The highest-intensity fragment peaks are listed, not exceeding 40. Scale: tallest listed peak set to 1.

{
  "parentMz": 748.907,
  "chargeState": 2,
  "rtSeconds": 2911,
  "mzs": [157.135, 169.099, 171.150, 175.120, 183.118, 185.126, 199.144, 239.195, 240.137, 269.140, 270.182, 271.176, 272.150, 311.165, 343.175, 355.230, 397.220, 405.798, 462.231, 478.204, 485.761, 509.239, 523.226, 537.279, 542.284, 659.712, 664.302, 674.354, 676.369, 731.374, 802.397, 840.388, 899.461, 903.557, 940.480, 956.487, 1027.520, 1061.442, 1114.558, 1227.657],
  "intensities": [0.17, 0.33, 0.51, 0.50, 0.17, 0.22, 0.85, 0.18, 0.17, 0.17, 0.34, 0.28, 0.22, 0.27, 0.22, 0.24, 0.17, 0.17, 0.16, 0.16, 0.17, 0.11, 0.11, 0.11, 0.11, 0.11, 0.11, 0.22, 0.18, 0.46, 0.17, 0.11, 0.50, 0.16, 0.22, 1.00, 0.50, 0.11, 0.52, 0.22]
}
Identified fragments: PA internal = 169.099; a2 = 171.150; y1 = 175.120; b2 = 199.144; b3 = 270.182; y2-NH3 = 271.176; y6 = 674.354; y7 = 731.374; y8 = 802.397; y9 = 899.461; y10 = 956.487; y11 = 1027.520; y12 = 1114.558; y13 = 1227.657
Potential peptides: {"VVALSAGPAGGEEALR": "confident"}
Mods: none
Calculated mass: 1495.7995 Da
Bonds covered: 10 of 15
Species: Corynebacterium glutamicum
Residues whose order the peaks leave open: G11-L15

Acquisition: Organism: Corynebacterium glutamicum ATCC 13032. Sample conditions: strain: ATCC 13032; genotype: wild type; material: cells; medium: glucose minimal medium; time: late exponential phase; treatment: regular iron; dose: 36 µM iron. Proteins were cut into peptides with trypsin. Data were collected on TripleTOF 6600.